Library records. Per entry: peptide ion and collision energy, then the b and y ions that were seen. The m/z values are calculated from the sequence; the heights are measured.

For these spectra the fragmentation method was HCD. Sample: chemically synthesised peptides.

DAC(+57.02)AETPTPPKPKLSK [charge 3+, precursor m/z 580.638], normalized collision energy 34
• 147.113 9% "y1"
• 187.071 32% "b2"
• 234.145 16% "y2"
• 347.102 35% "b3"
• 347.229 8% "y3"
• 399.266 5% "y7++"
• 418.139 5% "b4"
• 447.792 100% "y8++"
• 475.324 2% "y4"
• 498.316 8% "y9++"
• 546.842 33% "y10++"
• 547.182 1% "b5"
• 572.377 33% "y5"
• 597.366 36% "y11++"
• 661.888 23% "y12++"
• 697.406 39% "y13++"
• 700.472 5% "y6"
• 777.421 21% "y14++"
• 797.524 28% "y7"
• 894.577 98% "y8"
• 995.625 11% "y9"
• 1092.678 39% "y10"
• 1193.725 6% "y11"
• 1322.768 3% "y12"

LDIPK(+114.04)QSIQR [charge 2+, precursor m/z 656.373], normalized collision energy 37
• 175.119 12% "y1"
• 229.118 20% "b2"
• 303.178 6% "y2"
• 342.202 1% "b3"
• 416.262 4% "y3"
• 437.249 4% "y6++"
• 448.745 2% "b7++"
• 485.775 95% "y7++"
• 503.294 19% "y4"
• 542.317 3% "y8++"
• 631.352 37% "y5"
• 873.490 30% "y6"
• 970.543 100% "y7"
• 1083.627 5% "y8"
• 1198.654 4% "y9"

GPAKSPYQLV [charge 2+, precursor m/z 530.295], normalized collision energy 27
• 118.086 14% "y1"
• 155.081 13% "b2"
• 226.119 10% "b3"
• 231.170 68% "y2"
• 269.653 1% "b6++"
• 351.184 6% "b7++"
• 354.214 14% "b4"
• 359.229 4% "y3"
• 415.214 100% "b8++"
• 441.246 11% "b5"
• 471.756 35% "b9++"
• 501.785 4% "y9++"
• 522.292 2% "y4"
• 538.298 3% "b6"
• 619.345 3% "y5"
• 701.362 28% "b7"
• 706.377 4% "y6"
• 829.420 98% "b8"
• 834.472 5% "y7"
• 905.509 8% "y8"
• 942.504 13% "b9"

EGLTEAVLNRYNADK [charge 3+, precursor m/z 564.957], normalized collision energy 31
• 147.113 18% "y1"
• 187.071 15% "b2"
• 262.140 10% "y2"
• 300.155 5% "b3"
• 333.177 5% "y3"
• 401.203 3% "b4"
• 440.717 7% "y7++"
• 447.220 3% "y4"
• 497.259 31% "y8++"
• 546.793 31% "y9++"
• 582.312 100% "y10++"
• 610.283 3% "y5"
• 646.833 69% "y11++"
• 697.357 66% "y12++"
• 753.899 6% "y13++"
• 766.384 2% "y6"
• 782.410 8% "y14++"
• 880.427 8% "y7"
• 993.511 11% "y8"
• 1092.580 3% "y9"
• 1163.617 3% "y10"

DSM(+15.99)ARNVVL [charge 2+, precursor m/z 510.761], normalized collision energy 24
• 132.102 22% "y1"
• 203.066 2% "b2"
• 231.170 26% "y2"
• 346.145 5% "b6++"
• 350.102 2% "b3"
• 395.679 100% "b7++"
• 409.731 1% "y7++"
• 445.213 39% "b8++"
• 577.240 3% "b5"
• 600.383 2% "y5"
• 671.420 4% "y6"
• 691.283 10% "b6"
• 790.351 79% "b7"
• 818.455 2% "y7"
• 889.420 28% "b8"

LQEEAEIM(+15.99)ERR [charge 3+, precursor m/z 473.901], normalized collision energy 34
• 166.114 4% "y2++"
• 175.119 33% "y1"
• 242.150 29% "b2"
• 331.220 16% "y2"
• 360.695 7% "y5++"
• 371.193 3% "b3"
• 425.216 7% "y6++"
• 460.735 24% "y7++"
• 525.256 27% "y8++"
• 589.777 100% "y9++"
• 653.806 37% "y10++"